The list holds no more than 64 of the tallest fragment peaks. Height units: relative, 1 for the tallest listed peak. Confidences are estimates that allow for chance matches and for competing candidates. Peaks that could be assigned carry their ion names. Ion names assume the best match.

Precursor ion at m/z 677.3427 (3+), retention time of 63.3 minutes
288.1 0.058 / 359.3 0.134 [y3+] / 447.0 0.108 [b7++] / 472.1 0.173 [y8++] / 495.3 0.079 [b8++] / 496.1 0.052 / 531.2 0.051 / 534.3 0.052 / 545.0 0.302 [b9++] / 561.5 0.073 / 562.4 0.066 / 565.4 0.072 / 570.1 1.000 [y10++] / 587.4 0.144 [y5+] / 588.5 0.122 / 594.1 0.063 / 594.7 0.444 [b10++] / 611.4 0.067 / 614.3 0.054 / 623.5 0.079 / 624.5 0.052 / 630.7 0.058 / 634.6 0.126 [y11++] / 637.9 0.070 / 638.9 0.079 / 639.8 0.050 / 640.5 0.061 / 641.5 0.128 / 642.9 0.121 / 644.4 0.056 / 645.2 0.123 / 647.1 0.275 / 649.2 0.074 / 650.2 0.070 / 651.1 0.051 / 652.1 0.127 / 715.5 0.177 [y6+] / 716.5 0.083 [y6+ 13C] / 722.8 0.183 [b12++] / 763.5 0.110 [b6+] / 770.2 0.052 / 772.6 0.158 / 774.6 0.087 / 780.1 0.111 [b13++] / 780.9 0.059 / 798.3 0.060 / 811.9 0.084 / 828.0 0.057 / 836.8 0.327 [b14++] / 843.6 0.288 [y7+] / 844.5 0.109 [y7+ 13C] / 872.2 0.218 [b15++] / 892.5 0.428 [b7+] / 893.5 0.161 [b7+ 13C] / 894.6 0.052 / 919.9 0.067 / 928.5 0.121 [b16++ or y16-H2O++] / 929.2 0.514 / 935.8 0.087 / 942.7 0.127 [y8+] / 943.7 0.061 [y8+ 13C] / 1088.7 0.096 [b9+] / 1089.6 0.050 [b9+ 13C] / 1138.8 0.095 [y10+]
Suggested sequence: RM[+15.9949]EC[+57.0215]GLEPVVQQDIAIR
Certainty: confident, 99%
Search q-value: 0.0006
Neutral mass: 2029.006 Da

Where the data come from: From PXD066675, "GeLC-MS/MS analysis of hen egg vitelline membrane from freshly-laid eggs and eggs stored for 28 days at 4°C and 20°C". The biological source of the sample is Gallus gallus. Conditions of this sample: strain: Lohmann Tradition laying hens; material: egg vitelline membrane; time: 28 days storage; treatment: storage at 4 °C. Proteins were proteolysed with trypsin. For these measurements the instrument was LTQ Orbitrap Velos. Expect fragment mass errors of up to 0.5 m/z.